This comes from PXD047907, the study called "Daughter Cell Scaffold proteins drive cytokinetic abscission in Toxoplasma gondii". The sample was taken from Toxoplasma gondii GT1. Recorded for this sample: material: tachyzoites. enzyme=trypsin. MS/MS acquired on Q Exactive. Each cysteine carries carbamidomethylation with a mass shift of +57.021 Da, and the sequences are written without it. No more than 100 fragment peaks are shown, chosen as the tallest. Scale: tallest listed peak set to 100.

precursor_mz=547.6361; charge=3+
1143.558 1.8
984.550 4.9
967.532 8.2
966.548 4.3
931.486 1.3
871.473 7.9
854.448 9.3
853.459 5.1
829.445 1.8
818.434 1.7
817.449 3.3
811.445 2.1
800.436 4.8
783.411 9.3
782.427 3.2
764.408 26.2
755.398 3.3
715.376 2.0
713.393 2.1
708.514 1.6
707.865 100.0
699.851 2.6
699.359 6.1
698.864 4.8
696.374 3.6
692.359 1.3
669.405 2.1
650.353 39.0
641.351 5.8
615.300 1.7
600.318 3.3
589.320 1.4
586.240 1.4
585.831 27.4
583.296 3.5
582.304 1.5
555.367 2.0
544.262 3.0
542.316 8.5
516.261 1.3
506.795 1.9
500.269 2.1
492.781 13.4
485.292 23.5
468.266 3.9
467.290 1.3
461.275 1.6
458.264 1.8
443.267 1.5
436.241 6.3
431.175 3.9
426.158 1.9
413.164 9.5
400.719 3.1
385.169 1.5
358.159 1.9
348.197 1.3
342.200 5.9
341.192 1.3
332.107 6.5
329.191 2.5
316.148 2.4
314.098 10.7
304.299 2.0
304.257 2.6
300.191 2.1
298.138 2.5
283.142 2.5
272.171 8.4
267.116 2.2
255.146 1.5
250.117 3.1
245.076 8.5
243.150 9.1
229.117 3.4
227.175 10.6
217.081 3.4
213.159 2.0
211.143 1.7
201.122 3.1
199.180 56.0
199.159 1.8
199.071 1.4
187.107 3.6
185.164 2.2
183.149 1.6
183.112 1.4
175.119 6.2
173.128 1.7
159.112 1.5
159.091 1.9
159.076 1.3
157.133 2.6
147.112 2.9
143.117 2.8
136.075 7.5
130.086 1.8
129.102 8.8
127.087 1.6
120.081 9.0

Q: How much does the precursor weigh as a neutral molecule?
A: Subtract 1.00728 from the m/z and multiply the result by 3: 1639.886 Da.

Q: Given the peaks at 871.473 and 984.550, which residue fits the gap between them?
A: The residue mass of leucine or isoleucine (L/I) is 113.084, which matches the gap of 113.077.

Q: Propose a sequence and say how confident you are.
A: LLDESVLASLDGRPR
Assignment confidence: firm, 99%

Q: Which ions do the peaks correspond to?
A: [(159.076, "internal AS"), (159.112, "internal SV-CO"), (173.128, "internal SL-CO"), (175.119, "y1+"), (183.112, "internal SL-H2O"), (185.164, "internal VL-CO"), (187.107, "internal SV"), (199.071, "internal ES-H2O"), (199.180, "a2+"), (201.122, "internal SL"), (213.159, "internal VL"), (217.081, "internal ES"), (227.175, "b2+"), (229.117, "internal LD"), (243.150, "y4++"), (245.076, "internal DE"), (255.146, "y2-NH3+"), (272.171, "y2+"), (298.138, "internal ESV-H2O"), (300.191, "internal SVL"), (314.098, "internal DES-H2O"), (316.148, "internal ESV"), (332.107, "internal DES"), (342.200, "b3+"), (348.197, "y6-H2O++"), (358.159, "internal LDE"), (400.719, "y7++"), (431.175, "internal DESV"), (436.241, "y8++"), (468.266, "y4-NH3+"), (485.292, "y4+"), (492.781, "y9++"), (542.316, "y10++"), (582.304, "y5-H2O+"), (583.296, "y5-NH3+"), (585.831, "y11++"), (600.318, "y5+"), (641.351, "y12-H2O++"), (650.353, "y12++"), (696.374, "y6-NH3+"), (698.864, "y13-H2O++"), (699.359, "y13-NH3++"), (707.865, "y13++"), (755.398, "y14-H2O++"), (764.408, "y14++"), (782.427, "y7-H2O+"), (783.411, "y7-NH3+"), (800.436, "y7+"), (853.459, "y8-H2O+"), (854.448, "y8-NH3+"), (871.473, "y8+"), (966.548, "y9-H2O+"), (967.532, "y9-NH3+"), (984.550, "y9+")]

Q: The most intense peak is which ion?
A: m/z: 707.865 | Ion: y13++ | Description: the last 13 residues (DESVLASLDGRPR), charge 2+

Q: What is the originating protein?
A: Phosphatidylinositol 3-and 4-kinase (TGGT1_276170, S7VW73), residues 567 to 581.